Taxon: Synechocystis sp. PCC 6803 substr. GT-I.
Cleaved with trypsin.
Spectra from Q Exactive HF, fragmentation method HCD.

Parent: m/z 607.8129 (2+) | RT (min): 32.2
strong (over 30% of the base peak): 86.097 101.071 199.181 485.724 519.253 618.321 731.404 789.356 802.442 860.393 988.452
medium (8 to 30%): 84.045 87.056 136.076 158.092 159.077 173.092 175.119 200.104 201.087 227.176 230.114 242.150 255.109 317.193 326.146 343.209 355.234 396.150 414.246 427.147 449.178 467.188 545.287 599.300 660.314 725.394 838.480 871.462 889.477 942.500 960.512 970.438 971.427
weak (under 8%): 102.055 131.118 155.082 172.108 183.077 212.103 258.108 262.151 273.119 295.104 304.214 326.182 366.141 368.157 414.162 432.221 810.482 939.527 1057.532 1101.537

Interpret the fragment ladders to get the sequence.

The precursor sits at m/z 607.8129 with charge 2+, so the neutral mass is 1213.611 Da.

y series read C-terminus first; origin at water plus a proton (19.018):
y1 175.119: +156.101 = R
y3 343.209: +168.090 = maybe A + P; order not shown
y4 414.246: +71.037 = A
y5 545.287: +131.041 = M
y6 660.314: +115.027 = D
y7 789.356: +129.042 = E
y8 860.393: +71.037 = A
y9 988.452: +128.059 = Q
y10 1101.537: +113.085 = L/I
Taking the last y ion from MH+ leaves 113.08 = L/I

b series from the N-terminal end, starting value H+ (1.007):
b2 227.176: +226.169 = a mass that would fit L/I + L/I
b3 355.234: +128.058 = Q

That gives LLQAEDMA{168.090}R; these steps do not settle the rest. Each L may be isoleucine.

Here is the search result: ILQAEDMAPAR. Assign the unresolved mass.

PA accounts for the 168.090 gap (calc. 168.090).
The whole peptide comes to 1213.613 Da, against 1213.611 measured.

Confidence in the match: 99%
Annotation: 175.119 -> y1 | 343.209 -> y3 | 414.246 -> y4 | 545.287 -> y5 | 660.314 -> y6 | 789.356 -> y7 | 860.393 -> y8 | 988.452 -> y9 | 1101.537 -> y10 | 227.176 -> b2 | 355.234 -> b3 | 158.092 -> y1-NH3 | 326.182 -> y3-NH3 | 970.438 -> y9-H2O | 971.427 -> y9-NH3 | 485.724 -> y9-H2O++ | 199.181 -> a2 | 599.300 -> precursor-NH3++ | 172.108 -> internal QA-CO | 173.092 -> internal AE-CO | 183.077 -> internal AE-H2O | 200.104 -> internal QA | 201.087 -> internal AE | 242.150 -> internal LQ | 84.045 -> imm E-H2O | 86.097 -> imm L/I | 101.071 -> imm Q | 102.055 -> imm E